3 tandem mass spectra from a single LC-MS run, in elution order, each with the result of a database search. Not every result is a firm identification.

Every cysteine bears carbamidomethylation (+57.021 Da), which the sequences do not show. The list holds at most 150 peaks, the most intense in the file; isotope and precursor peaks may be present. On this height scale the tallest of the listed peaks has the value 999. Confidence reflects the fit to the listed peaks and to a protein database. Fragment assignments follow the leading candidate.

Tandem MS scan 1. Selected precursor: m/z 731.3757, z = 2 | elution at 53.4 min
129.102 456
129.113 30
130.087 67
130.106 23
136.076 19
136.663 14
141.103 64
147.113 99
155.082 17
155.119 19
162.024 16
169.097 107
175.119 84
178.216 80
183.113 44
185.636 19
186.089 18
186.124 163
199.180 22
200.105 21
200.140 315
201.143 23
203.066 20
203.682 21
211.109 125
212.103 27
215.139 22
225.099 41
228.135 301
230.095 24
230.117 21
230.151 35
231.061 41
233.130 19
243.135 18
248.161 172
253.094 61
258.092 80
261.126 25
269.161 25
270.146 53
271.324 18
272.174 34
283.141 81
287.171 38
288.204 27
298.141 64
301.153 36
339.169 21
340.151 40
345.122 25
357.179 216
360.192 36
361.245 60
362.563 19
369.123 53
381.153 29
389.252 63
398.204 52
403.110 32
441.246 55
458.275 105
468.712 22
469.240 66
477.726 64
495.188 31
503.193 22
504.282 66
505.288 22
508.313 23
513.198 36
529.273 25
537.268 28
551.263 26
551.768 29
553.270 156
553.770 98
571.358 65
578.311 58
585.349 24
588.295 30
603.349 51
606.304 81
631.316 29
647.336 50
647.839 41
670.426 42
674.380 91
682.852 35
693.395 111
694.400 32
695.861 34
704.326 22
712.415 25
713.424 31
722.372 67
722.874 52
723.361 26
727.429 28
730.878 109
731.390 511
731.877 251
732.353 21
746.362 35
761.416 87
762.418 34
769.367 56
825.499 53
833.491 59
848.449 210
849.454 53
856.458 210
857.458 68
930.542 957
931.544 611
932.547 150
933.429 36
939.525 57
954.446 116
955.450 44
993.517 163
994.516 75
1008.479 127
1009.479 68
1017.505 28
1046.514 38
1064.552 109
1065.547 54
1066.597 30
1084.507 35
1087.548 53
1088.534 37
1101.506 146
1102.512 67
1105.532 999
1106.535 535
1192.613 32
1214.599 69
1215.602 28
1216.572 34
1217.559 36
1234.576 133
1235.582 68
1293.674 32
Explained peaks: 147.113 y1 +K | 248.161 y2 +T | 361.245 y3 +L | 508.313 y4 +F | 693.395 y7 +GGA | 856.458 y8 +Y | 993.517 y9 +H | 1064.552 y10 +A | 1192.613 y11 +Q | 647.336 y12++ +T | 682.852 y13++ +A | 169.097 b2 +PA | 270.146 b3 +T | 398.204 b4 +Q | 469.240 b5 +A | 606.304 b6 +H | 769.367 b7 +Y | 954.446 b10 +GGA | 477.726 b10++ | 1101.506 b11 +F | 551.263 b11++ | 1214.599 b12 +L | 129.102 y1-H2O | 130.087 y1-NH3 | 230.151 y2-H2O | 588.295 b6-H2O | 141.103 a2 | 441.246 a5 | 722.372 precursor-H2O++ | 186.089 int. GGA | 283.141 int. ATQ-H2O | 301.153 int. ATQ | 136.076 imm Y | 130.106 y1-H2O iso1 | 551.768 b11++ iso1 | 647.839 y12++ iso1 | 694.400 y7 iso1 | 722.874 precursor-H2O++ iso1 | 857.458 y8 iso1 | 955.450 b10 iso1 | 994.516 y9 iso1 | 1065.547 y10 iso1 | 1102.512 b11 iso1 | 1215.602 b12 iso1
Interpretation: PATQAHYGGAFLTK (high)
Mass error: -3.0 ppm
Observed mass: 1460.737 Da

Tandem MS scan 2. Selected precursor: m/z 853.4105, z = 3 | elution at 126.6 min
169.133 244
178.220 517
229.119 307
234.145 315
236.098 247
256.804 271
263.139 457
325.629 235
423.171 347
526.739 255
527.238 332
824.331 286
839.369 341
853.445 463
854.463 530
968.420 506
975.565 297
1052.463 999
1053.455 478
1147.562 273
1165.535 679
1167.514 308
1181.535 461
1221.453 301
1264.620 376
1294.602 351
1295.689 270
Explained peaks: 234.145 y2 +SK | 839.369 y7 | 968.420 y8 +E | 1181.535 y10 +NV | 1294.602 y11 +L | 1052.463 b10 | 526.739 b10++ | 1165.535 b11 +L | 1264.620 b12 +V | 229.119 int. ID | 527.238 b10++ iso1
Interpretation: SHLGAEN[Deamidated]NIDLVLNVEDFDVESK (low); else SHLGAENN[Deamidated]IDLVLNVEDFDVESK (very low)
Same sequence; the site is what is uncertain.
Observed mass: 2557.210 Da

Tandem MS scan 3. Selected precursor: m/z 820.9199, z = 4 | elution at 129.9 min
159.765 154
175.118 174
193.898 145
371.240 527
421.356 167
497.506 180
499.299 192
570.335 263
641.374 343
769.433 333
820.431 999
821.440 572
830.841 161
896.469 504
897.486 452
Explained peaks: 175.118 y1 +R | 371.240 y3 +PV | 499.299 y4 +Q | 570.335 y5 +A | 641.374 y6 +A | 769.433 y7 +Q | 897.486 y8 +Q | 896.469 b9
Interpretation: GPLGLTDLELAQQLQQEEYQQQQAAQPVR via the M+1 peak (fairly high)
Observed mass: 3279.650 Da (M+1 peak)

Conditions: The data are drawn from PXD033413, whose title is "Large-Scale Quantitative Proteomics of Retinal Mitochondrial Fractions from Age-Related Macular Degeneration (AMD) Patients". The sample was taken from Homo sapiens. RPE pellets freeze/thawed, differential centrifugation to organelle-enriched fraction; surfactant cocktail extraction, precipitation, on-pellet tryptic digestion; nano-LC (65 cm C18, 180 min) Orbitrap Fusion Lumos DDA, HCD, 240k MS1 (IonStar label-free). The sample: material: retinal pigment epithelium, organelle-enriched fraction; clinical group: early AMD (Minnesota Grading System stage 2). Proteins were digested with trypsin. Mass spectrometer: Orbitrap Fusion Lumos.